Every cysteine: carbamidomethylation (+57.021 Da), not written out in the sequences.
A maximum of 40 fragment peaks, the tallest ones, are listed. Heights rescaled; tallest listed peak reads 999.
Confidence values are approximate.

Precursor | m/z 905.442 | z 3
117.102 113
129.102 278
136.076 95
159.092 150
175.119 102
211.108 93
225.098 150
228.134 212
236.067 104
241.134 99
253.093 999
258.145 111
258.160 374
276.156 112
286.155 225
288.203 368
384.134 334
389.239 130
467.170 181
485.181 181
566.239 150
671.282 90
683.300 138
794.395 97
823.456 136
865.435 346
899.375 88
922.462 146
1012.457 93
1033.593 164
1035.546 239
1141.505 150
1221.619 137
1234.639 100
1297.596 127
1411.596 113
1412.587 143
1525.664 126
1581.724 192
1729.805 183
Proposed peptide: DHMTVSWKPPADDGGSPITGYLLEK (fairly confident)
Mods: none | Formula: C121H184N30O39S | Intensity explained: 49% | Protein's organism: Homo sapiens | Observed mass: 2713.304 Da
Peak labels: y1-H2O at 129.102, Imm-Y at 136.076, Imm-W at 159.092, a2 at 225.098, b2 at 253.093, y2-H2O at 258.145, y2 at 276.156, b3 at 384.134, y3 at 389.239, b4-H2O at 467.170, b4 at 485.181, b5-H2O at 566.239, b6 at 671.282, y7 at 823.456, y17++ at 865.435, y9 at 1033.593

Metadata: Species of origin: Homo sapiens. Conditions of this sample: clinical group: histologically normal; time: adult; material: heart; extract: SDS-PAGE gel protein fractionation; method: gel fractionation, LTQ Orbitrap Elite; fraction: 02. Digestion enzyme: trypsin. Fragmentation by HCD.